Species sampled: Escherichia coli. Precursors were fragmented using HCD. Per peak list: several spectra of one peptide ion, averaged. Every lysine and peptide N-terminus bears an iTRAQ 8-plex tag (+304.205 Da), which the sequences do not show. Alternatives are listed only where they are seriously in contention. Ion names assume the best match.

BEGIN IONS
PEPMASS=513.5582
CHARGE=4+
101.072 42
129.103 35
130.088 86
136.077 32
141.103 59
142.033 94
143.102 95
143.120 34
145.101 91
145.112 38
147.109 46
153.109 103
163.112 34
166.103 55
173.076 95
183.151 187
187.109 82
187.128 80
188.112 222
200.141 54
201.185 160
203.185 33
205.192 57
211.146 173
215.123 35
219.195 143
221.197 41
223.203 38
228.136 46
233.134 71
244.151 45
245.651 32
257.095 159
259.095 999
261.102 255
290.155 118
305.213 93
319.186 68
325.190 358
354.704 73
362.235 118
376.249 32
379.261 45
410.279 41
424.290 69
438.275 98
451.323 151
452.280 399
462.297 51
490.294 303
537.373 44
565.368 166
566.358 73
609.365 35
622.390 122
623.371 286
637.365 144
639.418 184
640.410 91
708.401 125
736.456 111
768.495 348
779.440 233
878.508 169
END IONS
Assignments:
101.072: imm(Q)
290.155: internal FAA
305.213: cleaved tag
325.190: internal PLN
362.235: b1
438.275: internal PLNI
451.323: y1
462.297: a2
490.294: b2
609.365: a3
623.371: y3
637.365: b3
708.401: b4
736.456: y4
779.440: b5
878.508: b6
Assignment: GQFAAVPLNILGDK (very strong, 99%)
Mods: only the fixed ones; Chemical formula: C80[13C]14H155N23[15N]2O25; Calculated monoisotopic mass: 2050.2036 Da; Share of listed intensity explained: 30%; Bond coverage: 9 of 13; Source protein: Phosphoserine aminotransferase (serC, P23721); Protein positions: 78-91; Order not fixed by the main ion series: P7-I10, G12-D13